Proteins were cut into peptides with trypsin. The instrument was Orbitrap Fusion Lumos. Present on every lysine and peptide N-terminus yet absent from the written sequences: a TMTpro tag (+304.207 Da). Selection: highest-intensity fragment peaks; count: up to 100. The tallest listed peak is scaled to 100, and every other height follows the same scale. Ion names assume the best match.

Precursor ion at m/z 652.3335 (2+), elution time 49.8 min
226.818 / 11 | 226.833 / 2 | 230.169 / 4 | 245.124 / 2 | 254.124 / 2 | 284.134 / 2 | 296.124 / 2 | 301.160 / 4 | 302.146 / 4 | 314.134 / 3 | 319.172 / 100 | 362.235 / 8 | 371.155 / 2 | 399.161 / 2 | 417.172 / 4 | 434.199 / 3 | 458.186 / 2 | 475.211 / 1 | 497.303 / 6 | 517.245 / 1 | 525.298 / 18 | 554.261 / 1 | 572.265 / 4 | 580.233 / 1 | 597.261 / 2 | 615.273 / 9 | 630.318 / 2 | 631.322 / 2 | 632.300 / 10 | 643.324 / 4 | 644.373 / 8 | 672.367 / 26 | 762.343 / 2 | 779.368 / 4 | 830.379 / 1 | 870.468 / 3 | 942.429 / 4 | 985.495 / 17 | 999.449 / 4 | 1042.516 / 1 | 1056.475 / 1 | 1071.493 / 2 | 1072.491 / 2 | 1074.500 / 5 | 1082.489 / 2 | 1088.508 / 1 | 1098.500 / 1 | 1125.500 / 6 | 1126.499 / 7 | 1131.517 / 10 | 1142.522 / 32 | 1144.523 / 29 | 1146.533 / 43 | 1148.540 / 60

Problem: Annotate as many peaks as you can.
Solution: 319.172 [y3], 672.367 [b3], 525.298 [b2], 985.495 [b6], 632.300 [y6], 615.273 [y6-NH3], 644.373 [a3], 362.235 [b1], 497.303 [a2], 942.429 [y8], 302.146 [y3-NH3], 417.172 [y4-NH3], 643.324 [prec-H2O²⁺], 779.368 [y7], 301.160 [y3-H2O], 314.134 [internal PTD], 434.199 [y4], 870.468 [b5], 762.343 [y7-NH3], 296.124 [internal PTD-H2O], 371.155 [internal PTDG], 245.124 [y2-NH3], 458.186 [internal PTDGS], 1042.516 [b7]

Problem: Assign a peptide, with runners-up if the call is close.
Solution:
* GYFPTDGSR (0.99)

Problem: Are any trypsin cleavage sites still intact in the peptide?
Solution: Missed cleavages: none.

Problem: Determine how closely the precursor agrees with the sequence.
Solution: Calc. m/z 652.3337, error -0.4 ppm.

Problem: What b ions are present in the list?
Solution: b1, b2, b3, b5, b6 and b7.